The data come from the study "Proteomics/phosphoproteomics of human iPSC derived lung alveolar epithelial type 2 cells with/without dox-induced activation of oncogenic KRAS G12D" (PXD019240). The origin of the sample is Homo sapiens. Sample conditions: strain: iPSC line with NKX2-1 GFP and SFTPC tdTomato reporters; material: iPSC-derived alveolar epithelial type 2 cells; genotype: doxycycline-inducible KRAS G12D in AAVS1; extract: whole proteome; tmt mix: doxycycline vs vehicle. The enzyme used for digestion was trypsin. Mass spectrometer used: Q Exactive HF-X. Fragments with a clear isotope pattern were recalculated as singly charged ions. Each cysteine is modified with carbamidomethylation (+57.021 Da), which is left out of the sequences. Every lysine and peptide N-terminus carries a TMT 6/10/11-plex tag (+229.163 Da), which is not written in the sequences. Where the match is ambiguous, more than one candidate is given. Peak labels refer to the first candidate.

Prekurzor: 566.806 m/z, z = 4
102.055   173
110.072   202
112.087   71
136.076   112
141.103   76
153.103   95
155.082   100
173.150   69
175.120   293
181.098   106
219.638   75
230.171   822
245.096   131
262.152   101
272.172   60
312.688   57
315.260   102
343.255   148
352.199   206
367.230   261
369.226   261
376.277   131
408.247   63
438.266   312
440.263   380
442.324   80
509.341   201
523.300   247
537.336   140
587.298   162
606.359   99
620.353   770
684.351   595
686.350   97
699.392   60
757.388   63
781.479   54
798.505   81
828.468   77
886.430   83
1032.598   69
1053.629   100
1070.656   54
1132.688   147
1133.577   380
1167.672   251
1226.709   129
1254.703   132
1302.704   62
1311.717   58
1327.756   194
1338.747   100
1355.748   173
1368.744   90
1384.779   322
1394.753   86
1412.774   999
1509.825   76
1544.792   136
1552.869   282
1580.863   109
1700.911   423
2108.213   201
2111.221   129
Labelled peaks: y1 at 175.120 | y2 at 272.172 | y3 at 369.226 | y4 at 440.263 | y5 at 587.298 | y6 at 684.351 | b1 at 343.255 | b2 at 442.324 | b5 at 798.505 | b8 at 1053.629 | b9 at 1167.672 | b10 at 1254.703 | b11 at 1355.748 | b12 at 1412.774 | b13 at 1509.825 | b14 at 1580.863 | y3-NH3 at 352.199 | y5-CH4SO at 523.300 | y6-CH4SO at 620.353 | b5-NH3 at 781.479 | b12-H2O at 1394.753 | a1 at 315.260 | a10 at 1226.709 | a11 at 1327.756 | a12 at 1384.779 | a14 at 1552.869 | immonium E at 102.055 | immonium R-NH3 at 112.087 | intact tag at 230.171
Putative peptide: IVAERPGTNSTGPAPM(ox)APPR, firm, 99%
Modifications: oxidation on M16
Molecular formula: C94[13C]4H163N28[15N]O30S
Monoisotopic mass: 2263.1946 Da
From protein: Transcription intermediary factor 1-beta (TRIM28, Q13263)
Position in protein: 408-427
Taxon: Homo sapiens
Precursor neutral mass: 2263.195 Da
Stretches of unproven order: A3-R5, P6-T8